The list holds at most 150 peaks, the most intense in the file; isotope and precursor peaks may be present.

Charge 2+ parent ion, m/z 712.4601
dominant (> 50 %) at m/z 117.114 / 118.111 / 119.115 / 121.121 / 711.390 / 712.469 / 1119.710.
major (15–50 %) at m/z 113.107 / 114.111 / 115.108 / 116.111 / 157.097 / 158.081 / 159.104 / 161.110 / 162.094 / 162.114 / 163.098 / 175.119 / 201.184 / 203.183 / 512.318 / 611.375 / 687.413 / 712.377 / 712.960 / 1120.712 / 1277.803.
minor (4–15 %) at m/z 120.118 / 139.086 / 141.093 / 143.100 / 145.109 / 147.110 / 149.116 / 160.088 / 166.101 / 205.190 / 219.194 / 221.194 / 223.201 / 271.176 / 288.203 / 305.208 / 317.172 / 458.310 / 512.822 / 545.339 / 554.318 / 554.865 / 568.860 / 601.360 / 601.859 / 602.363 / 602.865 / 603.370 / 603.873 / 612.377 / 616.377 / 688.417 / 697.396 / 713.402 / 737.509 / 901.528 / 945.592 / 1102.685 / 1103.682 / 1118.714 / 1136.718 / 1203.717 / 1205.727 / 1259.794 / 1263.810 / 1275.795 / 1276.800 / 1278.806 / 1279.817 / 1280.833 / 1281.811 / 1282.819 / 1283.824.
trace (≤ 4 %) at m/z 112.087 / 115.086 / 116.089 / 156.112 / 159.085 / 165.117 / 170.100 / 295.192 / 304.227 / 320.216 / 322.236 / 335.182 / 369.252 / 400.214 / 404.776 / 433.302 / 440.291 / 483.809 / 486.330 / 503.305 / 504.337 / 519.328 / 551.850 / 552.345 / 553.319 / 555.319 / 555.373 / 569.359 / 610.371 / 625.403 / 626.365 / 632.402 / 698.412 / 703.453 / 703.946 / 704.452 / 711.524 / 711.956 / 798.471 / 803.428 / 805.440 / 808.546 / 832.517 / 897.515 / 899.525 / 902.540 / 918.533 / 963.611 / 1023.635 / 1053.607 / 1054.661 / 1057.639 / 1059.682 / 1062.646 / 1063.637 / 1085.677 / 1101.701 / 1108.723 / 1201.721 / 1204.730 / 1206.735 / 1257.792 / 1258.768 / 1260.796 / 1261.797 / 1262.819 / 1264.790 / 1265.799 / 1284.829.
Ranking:
1. [+304.2054]-K[+304.2054]AASGIIR | very strong
Mods: an iTRAQ 8-plex tag on the N-terminus and an iTRAQ 8-plex tag on K1; Theoretical neutral mass: 1422.9132 Da; Precursor mass error: -5.3 ppm; Matched intensity: 43%; Bonds covered: 7 of 7; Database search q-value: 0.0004; Protein: 40S ribosomal protein S19 (PTTT1_LOCUS40327, A0A8J9X714); Residues: 98-105; Organism: Phaeodactylum tricornutum; Residues the ladder does not order: none
Ions assigned:
m/z 112.09: R-NH3 immonium
m/z 113.11: reporter
m/z 114.11: reporter
m/z 115.11: reporter
m/z 116.11: reporter
m/z 117.11: reporter
m/z 118.11: reporter
m/z 119.12: reporter
m/z 120.12: reporter
m/z 121.12: reporter
m/z 175.12: y1
m/z 271.18: y2-NH3
m/z 288.20: y2
m/z 458.31: y4
m/z 483.81: b4²⁺
m/z 512.32: b5²⁺
m/z 512.82: b5²⁺ iso1
m/z 545.34: y5
m/z 568.86: b6²⁺
m/z 569.36: b6²⁺ iso1
m/z 616.38: y6
m/z 625.40: b7²⁺
m/z 687.41: y7
m/z 688.42: y7 iso1
m/z 703.45: precursor-H2O²⁺
m/z 703.95: precursor-NH3²⁺
m/z 704.45: precursor-NH3²⁺ iso1
m/z 737.51: b1
m/z 808.55: b2
m/z 1023.64: b5
m/z 1108.72: a6
m/z 1118.71: b6-H2O
m/z 1119.71: b6-NH3
m/z 1120.71: b6-NH3 iso1
m/z 1136.72: b6

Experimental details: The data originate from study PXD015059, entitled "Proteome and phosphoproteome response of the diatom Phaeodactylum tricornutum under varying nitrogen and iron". Taxonomy: Phaeodactylum tricornutum. Conditions of this sample: material: cells. Proteolysis: trypsin. Measured on LTQ Orbitrap Velos.